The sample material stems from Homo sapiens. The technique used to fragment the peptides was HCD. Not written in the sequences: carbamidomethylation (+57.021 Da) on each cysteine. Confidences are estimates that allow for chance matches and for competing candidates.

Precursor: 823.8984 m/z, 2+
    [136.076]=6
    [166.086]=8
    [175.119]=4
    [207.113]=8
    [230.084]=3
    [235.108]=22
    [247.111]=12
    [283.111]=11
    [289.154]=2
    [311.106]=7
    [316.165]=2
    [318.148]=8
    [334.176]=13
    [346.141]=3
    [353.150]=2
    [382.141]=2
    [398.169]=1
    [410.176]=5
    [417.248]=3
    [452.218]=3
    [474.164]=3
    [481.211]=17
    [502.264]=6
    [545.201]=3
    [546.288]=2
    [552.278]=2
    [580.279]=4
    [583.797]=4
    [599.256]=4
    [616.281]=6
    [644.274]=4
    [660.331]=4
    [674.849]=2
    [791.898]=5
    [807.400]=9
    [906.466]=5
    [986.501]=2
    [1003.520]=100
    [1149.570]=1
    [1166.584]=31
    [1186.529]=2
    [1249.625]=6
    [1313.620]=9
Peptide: YAVM[+15.9949]YPVFNELER
Est. probability: 0.99
Could also be: none in contention
Monoisotopic mass: 1645.7810 Da
Error: +0.7 ppm
Share of listed intensity explained: 88%
Backbone bonds with an ion: 10 of 12
Protein: Programmed cell death protein 10 (PDCD10, Q9BUL8)
Position in protein: 23-35
Organism: Homo sapiens
Neutral mass: 1645.782 Da
Order taken from the database: Y1-A2, L11-E12
Fragment matches: {"136.076": "imm Y", "175.119": "y1", "207.113": "a2", "235.108": "b2", "247.111": "int(VM[+15.9949])", "283.111": "int(M[+15.9949]Y-CO)", "311.106": "int(M[+15.9949]Y)", "316.165": "b3-H2O", "318.148": "int(AVM[+15.9949])", "334.176": "b3", "410.176": "int(VM[+15.9949]Y)", "417.248": "y3", "481.211": "b4", "502.264": "y8++", "546.288": "y4", "580.279": "b5-CH4SO", "583.797": "y9++", "616.281": "a5", "644.274": "b5", "660.331": "y5", "791.898": "prec-CH4SO++", "807.400": "y6", "906.466": "y7", "986.501": "y8-NH3", "1003.520": "y8", "1166.584": "y9", "1249.625": "y10-CH4SO", "1313.620": "y10"}